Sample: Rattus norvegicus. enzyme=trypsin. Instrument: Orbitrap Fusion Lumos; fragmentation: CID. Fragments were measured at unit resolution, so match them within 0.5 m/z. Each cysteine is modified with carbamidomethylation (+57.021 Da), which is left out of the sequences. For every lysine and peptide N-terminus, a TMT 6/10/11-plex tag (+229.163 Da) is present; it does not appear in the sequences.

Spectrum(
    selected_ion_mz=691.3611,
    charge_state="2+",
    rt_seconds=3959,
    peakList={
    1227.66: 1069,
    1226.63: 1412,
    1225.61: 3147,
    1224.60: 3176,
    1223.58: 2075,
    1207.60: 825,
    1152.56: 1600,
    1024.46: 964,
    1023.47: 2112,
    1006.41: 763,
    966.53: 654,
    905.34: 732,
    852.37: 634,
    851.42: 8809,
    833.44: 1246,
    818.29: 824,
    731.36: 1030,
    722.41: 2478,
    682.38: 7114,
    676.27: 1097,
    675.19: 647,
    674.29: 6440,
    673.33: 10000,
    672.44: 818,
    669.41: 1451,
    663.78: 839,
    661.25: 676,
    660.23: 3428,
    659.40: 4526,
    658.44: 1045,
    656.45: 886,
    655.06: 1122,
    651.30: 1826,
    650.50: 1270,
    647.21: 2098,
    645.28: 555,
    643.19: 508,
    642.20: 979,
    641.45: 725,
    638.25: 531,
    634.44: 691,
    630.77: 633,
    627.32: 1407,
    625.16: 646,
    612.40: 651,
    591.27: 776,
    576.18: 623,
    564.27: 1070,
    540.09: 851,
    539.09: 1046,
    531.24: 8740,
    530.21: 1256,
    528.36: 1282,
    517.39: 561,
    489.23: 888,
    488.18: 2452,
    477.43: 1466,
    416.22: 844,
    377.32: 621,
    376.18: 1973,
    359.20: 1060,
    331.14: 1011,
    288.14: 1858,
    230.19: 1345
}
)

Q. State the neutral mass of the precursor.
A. Neutral mass = 2 × (m/z − 1.00728) = 1380.708 Da.

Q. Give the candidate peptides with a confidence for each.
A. EGDEASSTK
Probability correct: 99%

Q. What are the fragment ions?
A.
331.14  a1
359.20  b1
376.18  y1
377.32  y1 13C
416.22  b2
531.24  b3
564.27  y3
634.44  y4-NH3
642.20  b4-H2O
643.19  b4-H2O 13C
651.30  y4
682.38  precursor-H2O²⁺
722.41  y5
731.36  b5
818.29  b6
833.44  y6-H2O
851.42  y6
852.37  y6 13C
905.34  b7
966.53  y7
1023.47  y8
1024.46  y8 13C

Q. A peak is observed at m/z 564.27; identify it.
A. mz=564.27; ion=y3; description=the last 3 residues (STK), charge 1+

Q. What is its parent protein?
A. Proline-rich coiled-coil 2C (Prrc2c, A0ABK0LXS5), residues 365 to 373; the same sequence is also encoded elsewhere (other genes: 1).